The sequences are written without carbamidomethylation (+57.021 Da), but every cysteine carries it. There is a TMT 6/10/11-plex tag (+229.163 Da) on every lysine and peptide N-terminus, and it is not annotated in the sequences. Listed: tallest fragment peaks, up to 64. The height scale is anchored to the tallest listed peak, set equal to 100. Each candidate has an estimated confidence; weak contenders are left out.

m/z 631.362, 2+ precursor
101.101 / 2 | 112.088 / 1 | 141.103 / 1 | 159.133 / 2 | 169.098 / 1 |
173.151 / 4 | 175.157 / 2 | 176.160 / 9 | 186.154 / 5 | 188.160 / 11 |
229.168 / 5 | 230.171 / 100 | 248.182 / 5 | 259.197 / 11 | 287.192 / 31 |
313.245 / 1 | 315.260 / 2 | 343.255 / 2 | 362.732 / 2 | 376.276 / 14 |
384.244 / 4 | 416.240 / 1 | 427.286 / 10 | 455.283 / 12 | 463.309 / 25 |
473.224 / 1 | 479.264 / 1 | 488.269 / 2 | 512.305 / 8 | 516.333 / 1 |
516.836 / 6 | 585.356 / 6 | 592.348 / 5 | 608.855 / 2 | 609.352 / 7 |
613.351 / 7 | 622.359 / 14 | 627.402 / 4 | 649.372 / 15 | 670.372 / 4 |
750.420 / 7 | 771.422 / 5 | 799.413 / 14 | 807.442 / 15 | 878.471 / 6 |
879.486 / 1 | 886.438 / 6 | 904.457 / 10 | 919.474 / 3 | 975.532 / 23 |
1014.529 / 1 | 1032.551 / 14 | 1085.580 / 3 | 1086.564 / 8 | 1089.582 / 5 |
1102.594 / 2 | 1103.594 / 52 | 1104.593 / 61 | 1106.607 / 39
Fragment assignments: 376.276 y1+ | 463.309 y2+ | 592.348 y3+ | 649.372 y4+ | 750.420 y5+ | 807.442 y6+ | 878.471 y7+ | 975.532 y8+ | 488.269 y8++ | 287.192 b1+ | 384.244 b2+ | 455.283 b3+ | 512.305 b4+ | 613.351 b5+ | 670.372 b6+ | 799.413 b7+ | 479.264 y8-H2O++ | 259.197 a1+ | 427.286 a3+ | 585.356 a5+ | 771.422 a7+ | 622.359 parent-H2O++ | 230.171 tag ion
Call: GPAGTGESK
How sure: 99%
Other contenders: none in contention
Modifications: only the fixed ones
Molecular formula: C48[13C]8H94N12[15N]2O18
Calculated mass: 1260.7080 Da
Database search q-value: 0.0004
Protein's organism: Felis catus
Residues whose order the peaks leave open: none

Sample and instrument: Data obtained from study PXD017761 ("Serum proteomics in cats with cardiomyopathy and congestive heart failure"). The biological material was derived from Felis catus. Experimental condition: material: serum. Protease used: trypsin. Acquired on Q Exactive.